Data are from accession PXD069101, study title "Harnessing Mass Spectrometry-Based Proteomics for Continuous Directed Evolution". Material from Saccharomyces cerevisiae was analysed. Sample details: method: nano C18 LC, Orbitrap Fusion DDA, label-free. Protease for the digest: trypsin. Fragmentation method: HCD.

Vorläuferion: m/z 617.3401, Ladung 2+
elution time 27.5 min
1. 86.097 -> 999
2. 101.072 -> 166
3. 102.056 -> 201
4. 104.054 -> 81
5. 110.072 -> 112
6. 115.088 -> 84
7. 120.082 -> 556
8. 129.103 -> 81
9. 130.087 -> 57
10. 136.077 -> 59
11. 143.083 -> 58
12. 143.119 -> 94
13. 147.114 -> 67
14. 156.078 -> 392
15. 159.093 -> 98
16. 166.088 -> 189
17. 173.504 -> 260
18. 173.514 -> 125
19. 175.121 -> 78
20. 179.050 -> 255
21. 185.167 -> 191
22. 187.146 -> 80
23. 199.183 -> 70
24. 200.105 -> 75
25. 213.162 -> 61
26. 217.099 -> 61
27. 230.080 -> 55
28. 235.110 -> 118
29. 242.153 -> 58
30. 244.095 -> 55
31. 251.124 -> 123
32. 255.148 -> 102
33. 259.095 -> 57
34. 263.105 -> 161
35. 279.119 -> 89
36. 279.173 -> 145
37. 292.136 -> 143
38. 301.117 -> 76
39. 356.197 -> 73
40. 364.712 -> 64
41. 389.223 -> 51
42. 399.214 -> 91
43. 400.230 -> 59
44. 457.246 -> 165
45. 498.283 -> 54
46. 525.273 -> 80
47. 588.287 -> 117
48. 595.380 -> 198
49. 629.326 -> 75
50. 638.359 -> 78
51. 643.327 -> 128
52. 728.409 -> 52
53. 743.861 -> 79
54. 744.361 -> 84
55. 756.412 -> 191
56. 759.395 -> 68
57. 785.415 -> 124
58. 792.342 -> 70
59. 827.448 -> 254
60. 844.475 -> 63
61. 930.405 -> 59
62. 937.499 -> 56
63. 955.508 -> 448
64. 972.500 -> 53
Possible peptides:
* TLSHGFLAQIF | confident
PTMs: none; Elemental formula: C59H88N14O15; Error: +8.3 ppm; Matched intensity: 39%; Bonds covered: 5 of 10
Ion assignments:
y1 166.088
y2 279.173
b6 643.327
b7 756.412
b8 827.448
b9 955.508
y3-H2O 389.223
b9-H2O 937.499
a2 187.146
L/I immonium 86.097
Q immonium 101.072
H immonium 110.072
F immonium 120.082